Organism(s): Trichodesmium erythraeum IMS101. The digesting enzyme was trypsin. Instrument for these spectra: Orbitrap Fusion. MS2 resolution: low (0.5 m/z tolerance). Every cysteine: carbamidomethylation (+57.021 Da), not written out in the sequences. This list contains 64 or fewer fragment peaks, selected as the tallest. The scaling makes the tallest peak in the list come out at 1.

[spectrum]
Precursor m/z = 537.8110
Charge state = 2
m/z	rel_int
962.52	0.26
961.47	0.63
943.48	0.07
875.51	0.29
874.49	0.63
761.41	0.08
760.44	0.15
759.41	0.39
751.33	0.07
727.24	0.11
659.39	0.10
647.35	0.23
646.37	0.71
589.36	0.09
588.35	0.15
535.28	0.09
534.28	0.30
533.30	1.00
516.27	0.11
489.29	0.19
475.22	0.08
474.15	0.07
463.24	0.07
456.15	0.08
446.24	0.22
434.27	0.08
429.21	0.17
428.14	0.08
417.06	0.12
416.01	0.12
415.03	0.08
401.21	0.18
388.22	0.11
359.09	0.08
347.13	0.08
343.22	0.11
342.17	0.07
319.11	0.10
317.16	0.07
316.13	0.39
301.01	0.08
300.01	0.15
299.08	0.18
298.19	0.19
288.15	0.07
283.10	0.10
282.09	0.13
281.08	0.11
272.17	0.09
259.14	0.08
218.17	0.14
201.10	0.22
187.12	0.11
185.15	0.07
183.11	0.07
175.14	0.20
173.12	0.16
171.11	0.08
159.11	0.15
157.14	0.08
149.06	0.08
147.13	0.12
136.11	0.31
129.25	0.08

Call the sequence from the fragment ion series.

The precursor at m/z 537.8110 with charge 2+ has a neutral mass of 1073.607 Da.

y-ion series, C-terminus onward, starting at 19.018 (water plus a proton):
y1 175.14: +156.12 = R
y? 446.24: +271.10 = maybe D + R; order not shown
y? 533.30: +87.06 = S
y? 646.37: +113.07 = L/I
y? 759.41: +113.04 = L/I
y? 874.49: +115.08 = D
y? 961.47: +86.98 = S
The gap from the last y ion to the whole peptide (MH+) is 113.14, which corresponds to L/I

b series read N-terminus first; origin at a proton (1.007):
b2 201.10: +200.09 = maybe A + E, or L/I + S, or T + V; order not shown
b3 316.13: +115.03 = D
b4 429.21: +113.08 = L/I

What the steps support is LSDLLS[271.10 Da]R; they leave the rest open. Each L may be isoleucine.

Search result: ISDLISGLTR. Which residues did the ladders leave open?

The gap of 271.10 is GLT, calculated 271.153.
Peptide mass: 1073.608 Da (calculated).

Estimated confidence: almost certain
Identified fragments: 533.30 y5 | 646.37 y6 | 874.49 y8 | 961.47 y9 | 759.41 y7 | 316.13 b3 | 534.28 y5 isotope | 875.51 y8 isotope | 962.52 y9 isotope | 647.35 y6 isotope | 446.24 y4 | 201.10 b2 | 175.14 y1 | 298.19 b3-H2O | 401.21 a4 | 429.21 b4 | 173.12 a2 | 760.44 y7 isotope | 516.27 y5-NH3 | 157.14 y1-H2O | 428.14 y4-H2O | 259.14 y2-NH3 | 183.11 b2-H2O | 288.15 a3 | 943.48 y9-H2O